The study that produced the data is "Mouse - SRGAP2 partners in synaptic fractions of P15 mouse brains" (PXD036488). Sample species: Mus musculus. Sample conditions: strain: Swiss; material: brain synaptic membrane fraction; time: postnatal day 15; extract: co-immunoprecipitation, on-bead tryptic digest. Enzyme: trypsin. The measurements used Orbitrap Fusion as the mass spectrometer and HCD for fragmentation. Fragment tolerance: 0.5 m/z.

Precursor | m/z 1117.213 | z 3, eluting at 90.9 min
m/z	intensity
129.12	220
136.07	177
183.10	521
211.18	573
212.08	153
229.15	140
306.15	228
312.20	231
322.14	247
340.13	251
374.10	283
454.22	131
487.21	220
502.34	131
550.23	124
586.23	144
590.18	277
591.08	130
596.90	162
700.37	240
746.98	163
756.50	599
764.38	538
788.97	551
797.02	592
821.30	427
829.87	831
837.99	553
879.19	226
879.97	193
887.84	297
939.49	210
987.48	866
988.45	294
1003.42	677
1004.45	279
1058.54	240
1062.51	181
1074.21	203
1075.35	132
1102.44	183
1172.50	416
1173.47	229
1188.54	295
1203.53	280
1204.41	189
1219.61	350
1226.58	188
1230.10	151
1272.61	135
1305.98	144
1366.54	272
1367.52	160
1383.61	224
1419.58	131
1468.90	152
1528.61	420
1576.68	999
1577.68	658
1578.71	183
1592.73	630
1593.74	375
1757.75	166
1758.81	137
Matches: {"SSSGMPIRIENPNQFVPLYTDPQEVLDM(ox)R": "fairly confident, 90%"}
Elemental formula: C145H229N39O48S2
Monoisotopic mass: 3348.6119 Da
Explained intensity: 35%
Protein: Beta-adducin (Add2, Q9QYB8)
Residues: 471-499
Taxon: Mus musculus
Neutral mass: 3348.617 Da
Stretches of unproven order: S1-E10, P12-N13, P17-Y19, T20-D21, P22-V25, L26-D27, M28-R29
Fragment ions: y2 322.14, y4 550.23, y8 1003.42, y8++ 502.34, y10 1219.61, y13 1592.73, y13++ 797.02, b10 1058.54, b11 1172.50, b13 1383.61, b14++ 756.50, b15++ 829.87, b16 1757.75, b13-NH3 1366.54, imm(Y) 136.07, y8 isotope 1004.45, b11 isotope 1173.47, b13-NH3 isotope 1367.52, y13 isotope 1593.74, b16 isotope 1758.81